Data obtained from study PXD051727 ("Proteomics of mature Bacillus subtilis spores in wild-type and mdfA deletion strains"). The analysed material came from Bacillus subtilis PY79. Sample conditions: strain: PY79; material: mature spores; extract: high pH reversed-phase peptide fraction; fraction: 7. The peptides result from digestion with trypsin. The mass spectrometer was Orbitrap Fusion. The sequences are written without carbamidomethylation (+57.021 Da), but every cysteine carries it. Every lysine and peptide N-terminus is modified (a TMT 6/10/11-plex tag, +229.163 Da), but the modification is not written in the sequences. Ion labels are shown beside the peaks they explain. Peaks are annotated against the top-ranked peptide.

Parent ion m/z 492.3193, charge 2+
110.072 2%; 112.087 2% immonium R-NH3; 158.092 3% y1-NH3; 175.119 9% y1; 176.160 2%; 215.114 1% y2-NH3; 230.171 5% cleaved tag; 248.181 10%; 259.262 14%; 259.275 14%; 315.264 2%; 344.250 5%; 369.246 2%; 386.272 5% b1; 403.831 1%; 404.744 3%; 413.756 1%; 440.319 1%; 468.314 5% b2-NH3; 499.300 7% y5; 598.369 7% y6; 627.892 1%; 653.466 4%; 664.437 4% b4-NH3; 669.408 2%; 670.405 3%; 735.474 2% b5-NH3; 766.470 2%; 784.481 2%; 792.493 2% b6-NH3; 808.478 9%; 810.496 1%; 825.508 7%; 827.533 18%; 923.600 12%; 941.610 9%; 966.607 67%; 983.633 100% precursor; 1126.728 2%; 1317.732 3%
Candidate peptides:
#1 RVPVAGR (prob. 90%)
Calculated mass: 982.6239 Da
Precursor mass error: +0.2 ppm
Intensity explained: 43%
Bonds covered: 3 of 6
Protein: Alanine racemase 2 (alr2, P94494)
Organism: Bacillus subtilis
Precursor neutral mass: 982.624 Da
Order taken from the database: P3-G6